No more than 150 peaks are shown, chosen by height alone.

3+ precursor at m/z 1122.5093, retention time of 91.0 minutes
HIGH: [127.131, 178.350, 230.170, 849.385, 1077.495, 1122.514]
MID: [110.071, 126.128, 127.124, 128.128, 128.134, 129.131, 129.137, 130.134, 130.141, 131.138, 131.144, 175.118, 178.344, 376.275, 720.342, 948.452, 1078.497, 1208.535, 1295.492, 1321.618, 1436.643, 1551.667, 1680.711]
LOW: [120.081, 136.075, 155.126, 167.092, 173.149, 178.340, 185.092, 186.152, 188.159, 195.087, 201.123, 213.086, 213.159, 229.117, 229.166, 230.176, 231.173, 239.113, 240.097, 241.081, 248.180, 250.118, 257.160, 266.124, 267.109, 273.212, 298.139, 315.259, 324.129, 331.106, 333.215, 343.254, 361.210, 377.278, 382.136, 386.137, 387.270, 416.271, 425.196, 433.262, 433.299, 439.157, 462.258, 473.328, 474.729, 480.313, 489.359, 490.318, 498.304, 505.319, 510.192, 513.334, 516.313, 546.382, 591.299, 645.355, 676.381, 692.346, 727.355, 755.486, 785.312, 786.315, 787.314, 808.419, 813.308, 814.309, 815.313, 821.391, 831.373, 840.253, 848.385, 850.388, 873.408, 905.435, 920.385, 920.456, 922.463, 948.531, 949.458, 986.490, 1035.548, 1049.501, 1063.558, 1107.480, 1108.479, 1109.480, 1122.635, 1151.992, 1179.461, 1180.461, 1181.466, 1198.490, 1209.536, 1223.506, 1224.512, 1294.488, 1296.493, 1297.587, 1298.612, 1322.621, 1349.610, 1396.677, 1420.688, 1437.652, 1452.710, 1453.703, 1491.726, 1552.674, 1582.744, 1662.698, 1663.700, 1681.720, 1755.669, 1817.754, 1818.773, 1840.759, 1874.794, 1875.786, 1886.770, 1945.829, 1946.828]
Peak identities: 110.071 is Imm-H, 126.128 is tag reporter, 127.124 is tag reporter, 127.131 is tag reporter, 128.128 is tag reporter, 128.134 is tag reporter, 129.131 is tag reporter, 129.137 is tag reporter, 130.134 is tag reporter, 130.141 is tag reporter, 131.138 is tag reporter, 131.144 is tag reporter, 136.075 is Imm-Y, 167.092 is int. GH-CO, 175.118 is y1+, 195.087 is int. GH, 201.123 is int. EV-CO, 213.159 is int. LV, 229.117 is int. EV, 230.170 is cleaved tag, 231.173 is cleaved tag M+1, 239.113 is int. HE-CO, 257.160 is y2-NH3+, 266.124 is int. AGH, 267.109 is int. HE, 324.129 is int. GHE, 333.215 is a1+, 361.210 is b1+, 382.136 is int. HED, 387.270 is y3+, 439.157 is int. GHED, 462.258 is b2+, 498.304 is y4-H2O+, 516.313 is y4+, 591.299 is b3+, 645.355 is y5+, 692.346 is a4+, 720.342 is b4+, 808.419 is y6+, 821.391 is a5+, 831.373 is b5-H2O+, 849.385 is b5+, 850.388 is b5+ M+1, 905.435 is y7-NH3+, 920.456 is a6+, 922.463 is y7+, 948.452 is b6+, 949.458 is b6+ M+1, 1035.548 is y8+, 1049.501 is a7+, 1077.495 is b7+, 1078.497 is b7+ M+1, 1122.514 is p+++, 1208.535 is b8+, 1209.536 is b8+ M+1, 1321.618 is b9+, 1322.621 is b9+ M+1, 1349.610 is y11+, 1420.688 is b10+, 1436.643 is y12+, 1437.652 is y12+ M+1, 1491.726 is b11+, 1551.667 is y13+, 1552.674 is y13+ M+1, 1662.698 is y14-H2O+, 1663.700 is y14-H2O+ M+1, 1680.711 is y14+, 1681.720 is y14+ M+1, 1874.794 is y16+, 1875.786 is y16+ M+1, 1945.829 is y17+, 1946.828 is y17+ M+1
Sequences that fit: {"[TMT6plex]-MTEEEVEMLVAGHEDSN[Ammonia-loss]GC[Carbamidomethyl]INYEELVR": 0.70}
Measured neutral mass: 3364.506 Da

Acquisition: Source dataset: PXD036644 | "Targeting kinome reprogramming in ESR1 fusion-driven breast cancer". The study's record names Homo sapiens and Mus musculus. Experimental condition: material: patient-derived xenograft tumor; clinical group: ER-positive breast cancer; fraction: 05. Cleavage enzyme: trypsin. The mass spectrometer used was LTQ Orbitrap, with HCD as the fragmentation method.